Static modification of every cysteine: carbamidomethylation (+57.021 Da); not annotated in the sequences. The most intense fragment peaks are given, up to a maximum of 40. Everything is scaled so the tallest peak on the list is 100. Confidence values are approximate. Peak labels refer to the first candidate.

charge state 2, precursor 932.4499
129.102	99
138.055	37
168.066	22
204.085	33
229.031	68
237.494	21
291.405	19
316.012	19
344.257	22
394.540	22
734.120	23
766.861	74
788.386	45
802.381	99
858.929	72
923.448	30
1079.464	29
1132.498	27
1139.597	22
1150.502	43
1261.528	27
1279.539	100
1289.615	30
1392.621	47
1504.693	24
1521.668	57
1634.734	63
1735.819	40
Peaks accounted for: 1079.46: y9; 1150.50: y10 +A; 1279.54: y11 +E; 1392.62: y12 +I; 1521.67: y13 +E; 1634.73: y14 +L; 1735.82: y15 +T; 1289.62: b11; 766.86: b13^2 +NE; 802.38: b14^2 +A; 858.93: b15^2 +L; 1132.50: y10-H2O; 1261.53: y11-H2O; 923.45: p-H2O^2
Call: KTLEIEACRGMNEALE
Certainty: 99%
PTMs: only the fixed ones
Calculated mass: 1862.8866 Da
Mass error: -0.7 ppm
Explained intensity: 61%
Bond coverage: 11 of 15
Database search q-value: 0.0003
Measured neutral mass: 1862.885 Da
Order not shown by the fragments: C8-M11, N12-E13

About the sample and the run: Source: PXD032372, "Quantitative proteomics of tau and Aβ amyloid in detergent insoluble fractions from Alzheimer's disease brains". Biological source: Homo sapiens. Sample details: material: frontal cortex; clinical group: Alzheimer's disease. Protein cleavage by Lys-N. Mass spectrometer: Orbitrap Eclipse. Fragmentation method: HCD.